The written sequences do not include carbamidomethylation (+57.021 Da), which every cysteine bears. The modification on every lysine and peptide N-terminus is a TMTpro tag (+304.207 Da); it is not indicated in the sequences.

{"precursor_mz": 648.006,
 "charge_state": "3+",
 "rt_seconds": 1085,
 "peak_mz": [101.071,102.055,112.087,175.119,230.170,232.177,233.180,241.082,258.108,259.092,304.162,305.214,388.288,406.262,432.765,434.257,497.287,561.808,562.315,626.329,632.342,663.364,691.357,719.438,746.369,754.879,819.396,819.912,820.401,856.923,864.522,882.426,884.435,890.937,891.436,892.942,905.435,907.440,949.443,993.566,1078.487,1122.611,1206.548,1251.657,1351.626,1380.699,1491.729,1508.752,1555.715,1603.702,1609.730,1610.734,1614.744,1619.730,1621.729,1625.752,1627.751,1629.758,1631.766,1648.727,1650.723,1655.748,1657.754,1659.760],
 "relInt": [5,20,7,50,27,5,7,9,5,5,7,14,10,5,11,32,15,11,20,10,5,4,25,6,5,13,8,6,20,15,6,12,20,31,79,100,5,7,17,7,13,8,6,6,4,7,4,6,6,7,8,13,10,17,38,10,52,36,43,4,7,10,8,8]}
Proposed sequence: EQEEEEQKER [firm, 99%]
PTMs: only the fixed ones; Molecular formula: C68[13C]14H134N18[15N]4O31; Theoretical neutral mass: 1940.9936 Da; Bonds covered: 9 of 9; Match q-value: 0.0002; From protein: Apoptotic chromatin condensation inducer in the nucleus (ACIN1, Q9UKV3); Protein positions: 1254-1263; Taxon: Homo sapiens; Measured neutral mass: 1940.996 Da; Residues the ladder does not order: none
Fragment ions:
175.119	y1
434.257	b1
691.357	b3
820.401	b4
562.315	b2
102.055	imm(E)
949.443	b5
497.287	y5++
305.214	intact tag
754.879	y9++
1078.487	b6
561.808	y6++
432.765	y4++
626.329	y7++
1122.611	y6
1380.699	y8
112.087	imm(R-NH3)
993.566	y5
304.162	y2
1251.657	y7
1508.752	y9
864.522	y4
719.438	y3-NH3
1206.548	b7
101.071	imm(Q)
406.262	a1
746.369	y9-NH3++
663.364	a3
1491.729	y9-NH3

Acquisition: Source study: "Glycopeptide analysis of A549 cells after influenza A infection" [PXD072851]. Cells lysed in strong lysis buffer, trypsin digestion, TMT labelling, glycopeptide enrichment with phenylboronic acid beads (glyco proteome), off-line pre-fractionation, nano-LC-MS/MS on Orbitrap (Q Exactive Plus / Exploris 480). Experimental condition: organism: Homo sapiens; influenza A virus; strain: A549; material: cells; fraction: F14. Proteins were proteolysed with trypsin. Fragmentation method: HCD.